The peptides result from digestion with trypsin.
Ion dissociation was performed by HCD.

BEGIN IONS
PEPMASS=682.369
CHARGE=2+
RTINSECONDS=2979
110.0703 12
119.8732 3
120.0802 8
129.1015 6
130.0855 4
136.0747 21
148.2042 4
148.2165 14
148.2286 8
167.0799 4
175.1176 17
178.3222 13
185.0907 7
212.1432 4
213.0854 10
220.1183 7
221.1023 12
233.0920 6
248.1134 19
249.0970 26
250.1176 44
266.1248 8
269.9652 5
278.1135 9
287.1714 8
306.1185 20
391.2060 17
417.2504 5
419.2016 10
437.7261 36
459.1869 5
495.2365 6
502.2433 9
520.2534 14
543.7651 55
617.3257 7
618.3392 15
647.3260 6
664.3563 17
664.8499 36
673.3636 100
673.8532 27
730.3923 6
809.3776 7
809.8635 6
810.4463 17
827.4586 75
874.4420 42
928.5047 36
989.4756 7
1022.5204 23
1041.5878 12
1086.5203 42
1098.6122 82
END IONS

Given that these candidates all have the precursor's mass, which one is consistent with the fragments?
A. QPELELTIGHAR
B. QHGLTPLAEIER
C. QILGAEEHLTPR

It's B: QHGLTPLAEIER. b and y ions matched to peaks: 2 for A, 9 for B and 2 for C.

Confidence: 0.99
Identified fragments: 175.1176 (y1); 417.2504 (y3); 617.3257 (y5); 827.4586 (y7); 928.5047 (y8); 1041.5878 (y9); 1098.6122 (y10); 618.3392 (y11 2+); 266.1248 (b2); 810.4463 (y7-NH3); 248.1134 (b2-H2O); 249.0970 (b2-NH3); 306.1185 (b3-NH3); 419.2016 (b4-NH3); 520.2534 (b5-NH3); 730.3923 (b7-NH3); 673.3636 (prec-H2O 2+); 673.8532 (prec-NH3 2+); 110.0703 (imm(H))